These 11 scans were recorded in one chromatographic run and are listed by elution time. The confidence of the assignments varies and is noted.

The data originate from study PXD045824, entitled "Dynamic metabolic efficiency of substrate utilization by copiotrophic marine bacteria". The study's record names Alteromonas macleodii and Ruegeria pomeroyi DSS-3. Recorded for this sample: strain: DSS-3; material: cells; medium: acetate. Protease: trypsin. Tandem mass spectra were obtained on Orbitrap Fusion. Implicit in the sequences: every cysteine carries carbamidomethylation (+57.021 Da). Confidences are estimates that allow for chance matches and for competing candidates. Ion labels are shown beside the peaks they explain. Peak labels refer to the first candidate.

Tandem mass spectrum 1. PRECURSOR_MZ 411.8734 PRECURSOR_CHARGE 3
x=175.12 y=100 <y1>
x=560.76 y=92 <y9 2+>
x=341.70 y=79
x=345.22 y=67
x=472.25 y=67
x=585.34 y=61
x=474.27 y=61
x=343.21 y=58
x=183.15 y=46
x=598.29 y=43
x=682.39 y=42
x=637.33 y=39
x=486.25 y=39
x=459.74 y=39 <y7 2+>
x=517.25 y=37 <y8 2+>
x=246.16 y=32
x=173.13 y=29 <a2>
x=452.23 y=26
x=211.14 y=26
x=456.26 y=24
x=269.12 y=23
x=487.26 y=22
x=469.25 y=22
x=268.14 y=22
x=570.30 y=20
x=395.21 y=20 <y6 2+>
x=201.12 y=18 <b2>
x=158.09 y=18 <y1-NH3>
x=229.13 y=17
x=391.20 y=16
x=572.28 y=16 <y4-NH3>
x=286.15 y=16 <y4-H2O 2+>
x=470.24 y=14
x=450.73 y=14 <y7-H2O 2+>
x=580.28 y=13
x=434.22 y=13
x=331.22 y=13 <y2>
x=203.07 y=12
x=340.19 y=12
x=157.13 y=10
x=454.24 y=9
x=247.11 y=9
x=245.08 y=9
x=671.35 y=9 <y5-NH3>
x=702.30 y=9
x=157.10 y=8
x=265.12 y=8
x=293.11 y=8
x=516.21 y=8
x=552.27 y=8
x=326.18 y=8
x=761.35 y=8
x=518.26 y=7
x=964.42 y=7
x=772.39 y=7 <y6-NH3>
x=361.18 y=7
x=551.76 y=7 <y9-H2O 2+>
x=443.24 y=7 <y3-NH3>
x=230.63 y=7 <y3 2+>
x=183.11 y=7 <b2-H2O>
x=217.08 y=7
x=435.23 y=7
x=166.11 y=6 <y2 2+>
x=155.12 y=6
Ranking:
1) LSDETVEERR - 99%
Elemental formula: C49H84N16O21
Cleavages seen: 7 of 9
Organism: Ruegeria pomeroyi

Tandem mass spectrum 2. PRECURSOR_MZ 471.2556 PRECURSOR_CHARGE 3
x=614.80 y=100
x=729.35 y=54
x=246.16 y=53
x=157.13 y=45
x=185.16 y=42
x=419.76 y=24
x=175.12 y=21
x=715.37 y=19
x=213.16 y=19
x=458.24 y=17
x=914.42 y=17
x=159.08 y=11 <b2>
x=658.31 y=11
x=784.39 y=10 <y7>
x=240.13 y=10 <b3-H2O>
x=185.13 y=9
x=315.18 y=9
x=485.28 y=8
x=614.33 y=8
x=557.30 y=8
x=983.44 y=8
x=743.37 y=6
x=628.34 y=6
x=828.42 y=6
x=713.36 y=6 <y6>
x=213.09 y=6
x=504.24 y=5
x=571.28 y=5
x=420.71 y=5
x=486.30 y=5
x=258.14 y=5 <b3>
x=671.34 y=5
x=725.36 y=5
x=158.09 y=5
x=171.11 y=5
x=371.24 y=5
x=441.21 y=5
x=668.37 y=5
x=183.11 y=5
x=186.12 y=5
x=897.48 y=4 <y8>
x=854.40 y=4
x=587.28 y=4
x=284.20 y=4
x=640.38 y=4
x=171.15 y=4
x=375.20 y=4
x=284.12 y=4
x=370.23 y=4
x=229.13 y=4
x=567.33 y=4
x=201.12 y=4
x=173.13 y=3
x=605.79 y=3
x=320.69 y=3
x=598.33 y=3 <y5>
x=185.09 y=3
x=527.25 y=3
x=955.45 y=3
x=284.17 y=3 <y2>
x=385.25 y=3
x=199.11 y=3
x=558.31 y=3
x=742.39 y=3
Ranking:
1) TGVGTVIADGKEHK - 90%
Elemental formula: C60H102N18O21
Cleavages seen: 7 of 13
Organism: Ruegeria pomeroyi
Further peaks fit a co-eluting peptide: IVAAEPDAR/2 at m/z 471.26, with y1 175.12, b2 213.16, y2 246.16, b3 284.20, y4 458.24, y6 658.31, y7 729.35, y8 828.42

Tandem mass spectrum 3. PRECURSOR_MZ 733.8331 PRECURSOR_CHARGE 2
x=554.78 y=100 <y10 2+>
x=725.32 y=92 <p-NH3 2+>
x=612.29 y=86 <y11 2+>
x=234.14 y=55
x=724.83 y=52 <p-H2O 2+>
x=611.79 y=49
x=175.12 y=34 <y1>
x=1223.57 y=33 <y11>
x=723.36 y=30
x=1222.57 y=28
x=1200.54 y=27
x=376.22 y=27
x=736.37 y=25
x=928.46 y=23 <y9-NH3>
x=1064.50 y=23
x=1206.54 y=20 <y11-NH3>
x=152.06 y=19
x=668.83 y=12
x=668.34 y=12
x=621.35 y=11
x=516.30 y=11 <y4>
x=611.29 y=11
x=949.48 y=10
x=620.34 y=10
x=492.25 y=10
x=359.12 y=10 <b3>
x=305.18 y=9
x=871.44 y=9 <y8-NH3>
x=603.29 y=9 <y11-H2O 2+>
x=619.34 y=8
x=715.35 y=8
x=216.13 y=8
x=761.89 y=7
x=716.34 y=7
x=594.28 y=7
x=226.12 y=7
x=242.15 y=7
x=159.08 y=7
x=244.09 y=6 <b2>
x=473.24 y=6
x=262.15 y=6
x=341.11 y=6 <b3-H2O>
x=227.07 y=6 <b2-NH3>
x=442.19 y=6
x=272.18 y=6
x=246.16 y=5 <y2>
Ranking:
1) QDDYGGSVENRAR - 90%
Elemental formula: C58H91N21O24
Cleavages seen: 5 of 12
Organism: Ruegeria pomeroyi

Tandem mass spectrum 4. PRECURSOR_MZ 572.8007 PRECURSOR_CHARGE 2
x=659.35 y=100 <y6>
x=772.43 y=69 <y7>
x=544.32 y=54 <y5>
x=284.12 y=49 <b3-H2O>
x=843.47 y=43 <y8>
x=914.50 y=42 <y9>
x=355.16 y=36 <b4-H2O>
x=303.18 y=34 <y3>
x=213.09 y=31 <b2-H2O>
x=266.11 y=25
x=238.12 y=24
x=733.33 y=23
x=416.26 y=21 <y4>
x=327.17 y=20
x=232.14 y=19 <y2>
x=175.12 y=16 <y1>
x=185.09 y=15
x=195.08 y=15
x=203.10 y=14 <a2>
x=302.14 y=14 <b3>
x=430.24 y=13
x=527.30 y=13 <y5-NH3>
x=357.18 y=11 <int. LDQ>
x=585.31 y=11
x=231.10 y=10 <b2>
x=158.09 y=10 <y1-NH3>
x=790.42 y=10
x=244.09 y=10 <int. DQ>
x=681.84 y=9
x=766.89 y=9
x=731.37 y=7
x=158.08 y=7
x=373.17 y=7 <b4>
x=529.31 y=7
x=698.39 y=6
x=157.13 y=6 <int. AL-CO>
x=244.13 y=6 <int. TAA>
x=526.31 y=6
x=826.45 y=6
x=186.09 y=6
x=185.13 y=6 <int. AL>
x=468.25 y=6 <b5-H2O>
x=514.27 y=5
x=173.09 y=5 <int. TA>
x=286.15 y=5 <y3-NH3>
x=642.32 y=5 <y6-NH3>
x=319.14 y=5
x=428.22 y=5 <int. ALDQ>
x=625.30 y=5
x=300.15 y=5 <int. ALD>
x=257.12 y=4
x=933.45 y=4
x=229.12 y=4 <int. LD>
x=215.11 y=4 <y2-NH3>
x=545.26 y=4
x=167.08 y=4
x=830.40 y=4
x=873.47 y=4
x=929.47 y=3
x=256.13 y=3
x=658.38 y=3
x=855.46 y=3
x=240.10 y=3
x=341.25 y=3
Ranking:
1) ETAALDQIAGR - 99%
Elemental formula: C47H81N15O18
Cleavages seen: 9 of 10
Organism: Ruegeria pomeroyi

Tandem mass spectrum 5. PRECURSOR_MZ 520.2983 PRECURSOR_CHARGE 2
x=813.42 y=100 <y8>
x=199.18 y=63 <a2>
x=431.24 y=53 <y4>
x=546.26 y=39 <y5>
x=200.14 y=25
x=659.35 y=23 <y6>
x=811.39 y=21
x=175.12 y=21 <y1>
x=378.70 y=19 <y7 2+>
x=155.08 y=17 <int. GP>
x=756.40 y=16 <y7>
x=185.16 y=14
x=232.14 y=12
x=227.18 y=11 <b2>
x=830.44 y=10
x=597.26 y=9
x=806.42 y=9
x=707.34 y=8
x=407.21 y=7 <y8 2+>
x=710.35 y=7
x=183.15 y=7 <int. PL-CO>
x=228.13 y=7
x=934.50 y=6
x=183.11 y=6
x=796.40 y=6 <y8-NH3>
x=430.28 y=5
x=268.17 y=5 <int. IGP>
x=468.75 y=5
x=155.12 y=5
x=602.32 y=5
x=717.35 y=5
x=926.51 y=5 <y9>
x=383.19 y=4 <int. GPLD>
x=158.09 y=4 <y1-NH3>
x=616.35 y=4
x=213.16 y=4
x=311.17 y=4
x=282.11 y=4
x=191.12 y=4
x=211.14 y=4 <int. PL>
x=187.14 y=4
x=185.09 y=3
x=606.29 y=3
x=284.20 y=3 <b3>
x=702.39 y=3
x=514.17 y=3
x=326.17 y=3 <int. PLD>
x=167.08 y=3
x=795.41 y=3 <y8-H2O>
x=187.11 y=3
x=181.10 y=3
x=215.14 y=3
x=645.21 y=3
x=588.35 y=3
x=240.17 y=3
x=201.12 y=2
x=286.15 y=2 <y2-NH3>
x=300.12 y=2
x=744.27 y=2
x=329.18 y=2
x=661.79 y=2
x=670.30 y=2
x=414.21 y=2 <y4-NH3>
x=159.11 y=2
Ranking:
1) LIGPLDGAQR - 99%
Elemental formula: C45H78N14O14
Cleavages seen: 7 of 9
Organism: Ruegeria pomeroyi
Further peaks fit a co-eluting peptide: NITLSYDGR/2 at m/z 519.76, with b2 228.13, y2 232.14, b3 329.18, y5 597.26, y6 710.35, y7 811.39

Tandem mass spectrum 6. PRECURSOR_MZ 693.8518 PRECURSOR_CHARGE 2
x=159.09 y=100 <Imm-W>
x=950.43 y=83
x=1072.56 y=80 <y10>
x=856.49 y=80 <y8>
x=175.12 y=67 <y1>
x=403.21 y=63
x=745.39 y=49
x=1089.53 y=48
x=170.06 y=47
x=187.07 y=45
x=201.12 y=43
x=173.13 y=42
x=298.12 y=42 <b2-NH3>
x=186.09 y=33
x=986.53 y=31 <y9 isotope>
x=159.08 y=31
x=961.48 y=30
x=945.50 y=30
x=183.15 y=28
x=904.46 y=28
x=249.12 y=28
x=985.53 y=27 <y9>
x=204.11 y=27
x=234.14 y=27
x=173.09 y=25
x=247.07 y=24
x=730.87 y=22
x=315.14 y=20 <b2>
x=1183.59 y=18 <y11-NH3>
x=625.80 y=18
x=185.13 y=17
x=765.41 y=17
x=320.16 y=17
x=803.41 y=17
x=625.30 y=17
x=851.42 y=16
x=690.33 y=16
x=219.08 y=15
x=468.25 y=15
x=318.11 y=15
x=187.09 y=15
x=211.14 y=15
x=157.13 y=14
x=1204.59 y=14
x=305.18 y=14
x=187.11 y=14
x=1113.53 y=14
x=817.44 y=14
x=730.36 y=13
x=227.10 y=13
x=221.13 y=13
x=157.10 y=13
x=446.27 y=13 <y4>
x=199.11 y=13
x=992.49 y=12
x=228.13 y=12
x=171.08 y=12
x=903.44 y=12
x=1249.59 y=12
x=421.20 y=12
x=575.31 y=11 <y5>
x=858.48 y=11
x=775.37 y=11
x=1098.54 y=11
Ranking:
1) WQSEPIAELSAR - 99%
Elemental formula: C61H95N17O20
Cleavages seen: 6 of 11
Organism: Ruegeria pomeroyi

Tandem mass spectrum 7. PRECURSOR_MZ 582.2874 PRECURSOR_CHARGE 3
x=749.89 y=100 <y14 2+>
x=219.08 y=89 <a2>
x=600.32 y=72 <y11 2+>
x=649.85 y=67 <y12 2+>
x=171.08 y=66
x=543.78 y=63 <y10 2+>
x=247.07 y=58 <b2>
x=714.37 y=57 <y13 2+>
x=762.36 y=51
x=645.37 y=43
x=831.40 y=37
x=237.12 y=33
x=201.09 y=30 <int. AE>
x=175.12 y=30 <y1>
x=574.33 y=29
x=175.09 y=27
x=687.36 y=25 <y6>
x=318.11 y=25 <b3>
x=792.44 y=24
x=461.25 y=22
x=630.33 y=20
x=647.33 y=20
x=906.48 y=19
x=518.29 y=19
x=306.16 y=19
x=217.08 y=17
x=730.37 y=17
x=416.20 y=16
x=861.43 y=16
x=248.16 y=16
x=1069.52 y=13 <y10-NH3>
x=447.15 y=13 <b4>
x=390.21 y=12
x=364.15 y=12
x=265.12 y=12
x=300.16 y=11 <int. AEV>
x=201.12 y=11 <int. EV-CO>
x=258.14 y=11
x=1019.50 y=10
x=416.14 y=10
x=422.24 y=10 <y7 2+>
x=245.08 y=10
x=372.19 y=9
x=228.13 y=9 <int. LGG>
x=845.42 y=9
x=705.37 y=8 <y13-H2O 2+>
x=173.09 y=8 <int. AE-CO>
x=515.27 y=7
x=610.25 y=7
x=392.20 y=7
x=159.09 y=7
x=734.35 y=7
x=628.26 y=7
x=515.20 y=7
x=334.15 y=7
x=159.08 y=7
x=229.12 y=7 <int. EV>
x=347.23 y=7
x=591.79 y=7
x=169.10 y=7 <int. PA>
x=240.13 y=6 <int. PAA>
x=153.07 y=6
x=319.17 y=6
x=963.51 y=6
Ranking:
1) DMAEVLGGERPAALCR - 99%
Elemental formula: C71H121N23O24S2
Cleavages seen: 8 of 15
Organism: Ruegeria pomeroyi
Further peaks fit a co-eluting peptide: TYSEFVSAVDEGNVTK/3 at m/z 582.62, with y2 248.16, b2 265.12, y3 347.23, y5 518.29, b5 628.26, y6 647.33, y7 762.36, y8 861.43, y10 1019.50

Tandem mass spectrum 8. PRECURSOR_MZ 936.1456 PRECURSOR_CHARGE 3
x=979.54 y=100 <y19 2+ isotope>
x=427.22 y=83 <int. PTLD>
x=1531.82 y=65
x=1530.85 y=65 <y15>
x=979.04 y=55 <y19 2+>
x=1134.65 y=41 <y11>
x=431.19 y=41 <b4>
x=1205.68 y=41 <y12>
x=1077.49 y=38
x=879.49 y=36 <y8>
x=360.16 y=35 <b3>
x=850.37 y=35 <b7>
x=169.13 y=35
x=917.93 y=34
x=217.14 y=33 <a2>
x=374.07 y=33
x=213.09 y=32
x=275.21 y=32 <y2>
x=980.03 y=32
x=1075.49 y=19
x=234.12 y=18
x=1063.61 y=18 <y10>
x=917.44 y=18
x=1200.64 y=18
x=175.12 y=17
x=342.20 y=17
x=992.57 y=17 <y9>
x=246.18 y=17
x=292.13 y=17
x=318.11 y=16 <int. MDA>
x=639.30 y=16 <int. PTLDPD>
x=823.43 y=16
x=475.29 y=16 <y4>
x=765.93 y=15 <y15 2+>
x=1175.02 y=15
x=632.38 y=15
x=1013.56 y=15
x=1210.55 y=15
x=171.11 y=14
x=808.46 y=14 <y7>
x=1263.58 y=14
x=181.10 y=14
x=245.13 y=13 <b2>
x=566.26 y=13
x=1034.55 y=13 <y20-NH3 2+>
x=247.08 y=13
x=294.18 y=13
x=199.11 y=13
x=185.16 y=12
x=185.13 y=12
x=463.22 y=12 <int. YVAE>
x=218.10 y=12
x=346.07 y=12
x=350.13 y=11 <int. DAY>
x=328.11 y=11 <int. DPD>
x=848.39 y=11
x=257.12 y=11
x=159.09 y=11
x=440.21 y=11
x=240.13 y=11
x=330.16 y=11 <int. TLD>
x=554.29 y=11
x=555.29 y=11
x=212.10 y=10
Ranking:
1) LMDAYQQPTLDPDIAAALAAYVAEKK - 99%
Elemental formula: C126H200N30O40S
Cleavages seen: 13 of 25
Organism: Ruegeria pomeroyi

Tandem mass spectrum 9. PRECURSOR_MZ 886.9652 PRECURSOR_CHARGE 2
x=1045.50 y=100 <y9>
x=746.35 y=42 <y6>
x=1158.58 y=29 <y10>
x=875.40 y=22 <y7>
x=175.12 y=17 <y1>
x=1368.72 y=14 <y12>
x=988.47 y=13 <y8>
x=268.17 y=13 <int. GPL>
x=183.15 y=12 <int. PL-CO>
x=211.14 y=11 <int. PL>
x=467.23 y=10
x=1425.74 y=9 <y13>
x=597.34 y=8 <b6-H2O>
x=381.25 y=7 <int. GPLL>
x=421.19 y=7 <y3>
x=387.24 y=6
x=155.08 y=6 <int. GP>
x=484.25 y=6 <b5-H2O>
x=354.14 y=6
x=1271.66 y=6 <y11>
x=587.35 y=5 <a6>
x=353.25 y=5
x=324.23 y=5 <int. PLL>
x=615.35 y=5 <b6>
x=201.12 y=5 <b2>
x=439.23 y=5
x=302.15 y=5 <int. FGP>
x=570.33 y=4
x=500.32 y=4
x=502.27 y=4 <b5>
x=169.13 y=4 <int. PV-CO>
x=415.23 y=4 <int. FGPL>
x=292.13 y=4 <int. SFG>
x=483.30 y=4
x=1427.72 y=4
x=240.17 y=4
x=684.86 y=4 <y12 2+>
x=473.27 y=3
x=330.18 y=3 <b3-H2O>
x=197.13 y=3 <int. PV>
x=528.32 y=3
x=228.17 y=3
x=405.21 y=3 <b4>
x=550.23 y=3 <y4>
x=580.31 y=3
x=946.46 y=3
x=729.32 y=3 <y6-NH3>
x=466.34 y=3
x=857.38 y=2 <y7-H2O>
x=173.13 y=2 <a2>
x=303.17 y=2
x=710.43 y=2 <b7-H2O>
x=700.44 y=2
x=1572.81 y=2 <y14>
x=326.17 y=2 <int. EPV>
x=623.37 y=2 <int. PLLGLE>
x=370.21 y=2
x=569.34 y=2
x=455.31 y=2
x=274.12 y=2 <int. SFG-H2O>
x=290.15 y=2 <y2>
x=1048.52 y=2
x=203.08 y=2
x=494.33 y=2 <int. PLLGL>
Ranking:
1) LSFGPLLGLEPVEMDR - 99%
Elemental formula: C80H129N19O24S
Cleavages seen: 13 of 15
Organism: Ruegeria pomeroyi

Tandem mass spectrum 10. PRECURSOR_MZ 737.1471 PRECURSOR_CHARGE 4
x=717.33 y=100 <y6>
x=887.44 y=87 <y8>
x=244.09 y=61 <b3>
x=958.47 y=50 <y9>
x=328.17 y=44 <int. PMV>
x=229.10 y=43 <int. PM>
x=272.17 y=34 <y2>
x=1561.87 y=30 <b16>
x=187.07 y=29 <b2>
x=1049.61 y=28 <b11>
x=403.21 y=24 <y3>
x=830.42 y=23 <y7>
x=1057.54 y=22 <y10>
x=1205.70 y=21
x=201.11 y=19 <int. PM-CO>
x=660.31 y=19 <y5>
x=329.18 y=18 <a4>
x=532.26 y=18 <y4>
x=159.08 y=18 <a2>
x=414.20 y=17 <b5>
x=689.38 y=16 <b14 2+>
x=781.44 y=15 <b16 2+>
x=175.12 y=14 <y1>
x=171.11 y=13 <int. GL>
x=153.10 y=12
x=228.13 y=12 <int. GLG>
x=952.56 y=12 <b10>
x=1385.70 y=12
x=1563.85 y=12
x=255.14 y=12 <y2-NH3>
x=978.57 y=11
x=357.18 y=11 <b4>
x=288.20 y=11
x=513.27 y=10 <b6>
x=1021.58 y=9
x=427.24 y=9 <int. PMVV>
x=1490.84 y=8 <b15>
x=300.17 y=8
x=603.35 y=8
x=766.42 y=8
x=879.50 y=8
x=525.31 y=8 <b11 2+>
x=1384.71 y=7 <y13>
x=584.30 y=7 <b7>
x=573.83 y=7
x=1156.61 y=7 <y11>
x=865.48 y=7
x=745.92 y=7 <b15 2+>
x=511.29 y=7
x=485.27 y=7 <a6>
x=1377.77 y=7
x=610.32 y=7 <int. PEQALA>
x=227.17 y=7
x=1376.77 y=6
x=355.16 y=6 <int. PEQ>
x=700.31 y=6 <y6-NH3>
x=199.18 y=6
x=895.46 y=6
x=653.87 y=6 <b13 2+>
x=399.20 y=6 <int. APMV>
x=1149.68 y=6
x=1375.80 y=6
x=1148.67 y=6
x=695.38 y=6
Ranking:
1) DAGLGVAVLRPEQALAPMVVAGLGQEMPR - 99%
Elemental formula: C128H217N37O38S2
Cleavages seen: 23 of 28
Organism: Ruegeria pomeroyi

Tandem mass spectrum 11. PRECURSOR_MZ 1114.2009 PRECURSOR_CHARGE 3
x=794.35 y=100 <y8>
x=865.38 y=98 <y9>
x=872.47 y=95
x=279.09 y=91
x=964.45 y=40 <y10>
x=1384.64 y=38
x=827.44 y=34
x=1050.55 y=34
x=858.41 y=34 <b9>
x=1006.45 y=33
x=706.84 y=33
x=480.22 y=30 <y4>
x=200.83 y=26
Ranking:
1) LCGSGAQAIVSAVQSLMLGDAEFAVAGGAESMSR - 60%